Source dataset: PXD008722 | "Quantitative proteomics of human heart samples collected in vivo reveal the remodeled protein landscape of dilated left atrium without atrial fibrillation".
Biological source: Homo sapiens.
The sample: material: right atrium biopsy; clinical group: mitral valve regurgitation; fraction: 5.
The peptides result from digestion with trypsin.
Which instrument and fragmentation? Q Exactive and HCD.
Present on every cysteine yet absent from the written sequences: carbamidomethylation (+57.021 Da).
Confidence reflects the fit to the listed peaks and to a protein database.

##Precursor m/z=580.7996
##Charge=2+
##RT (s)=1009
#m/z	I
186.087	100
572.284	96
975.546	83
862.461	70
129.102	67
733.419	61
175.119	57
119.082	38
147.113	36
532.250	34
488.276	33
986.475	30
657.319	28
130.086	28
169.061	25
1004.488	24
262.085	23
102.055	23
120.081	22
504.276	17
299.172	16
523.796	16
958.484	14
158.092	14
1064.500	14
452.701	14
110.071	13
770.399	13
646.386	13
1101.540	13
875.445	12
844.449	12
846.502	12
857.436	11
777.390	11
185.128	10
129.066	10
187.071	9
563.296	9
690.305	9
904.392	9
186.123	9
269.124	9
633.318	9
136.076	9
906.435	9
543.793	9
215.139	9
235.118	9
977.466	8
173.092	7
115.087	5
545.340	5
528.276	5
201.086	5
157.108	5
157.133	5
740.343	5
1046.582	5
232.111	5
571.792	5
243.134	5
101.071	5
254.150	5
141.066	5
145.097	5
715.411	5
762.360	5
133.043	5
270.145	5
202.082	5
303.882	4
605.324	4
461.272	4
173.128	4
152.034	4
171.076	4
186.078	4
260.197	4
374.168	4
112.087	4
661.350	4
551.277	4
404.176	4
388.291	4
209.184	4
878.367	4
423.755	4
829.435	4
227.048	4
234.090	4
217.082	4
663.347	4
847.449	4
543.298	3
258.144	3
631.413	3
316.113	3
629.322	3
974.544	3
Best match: RELEEISER (50%); or RELEELSER (50%)
Annotation for the first candidate: {"y(1)": 175.119, "y(4)": 504.276, "y(5)": 633.318, "y(6)": 762.360, "y(7)": 875.445, "y(8)": 1004.488, "b(4)": 528.276, "b(5)": 657.319, "b(6)": 770.399, "b(7)": 857.436, "b(8)": 986.475, "y(1)-H2O": 157.108, "y(1)-NH3": 158.092, "y(3)-NH3": 374.168, "b(2)-NH3": 269.124, "a(5)": 629.322, "a(7)": 829.435, "a(8)": 958.484, "p-H2O^2+": 571.792, "p-NH3^2+": 572.284, "imm. E": 102.055, "imm. R-NH3": 112.087}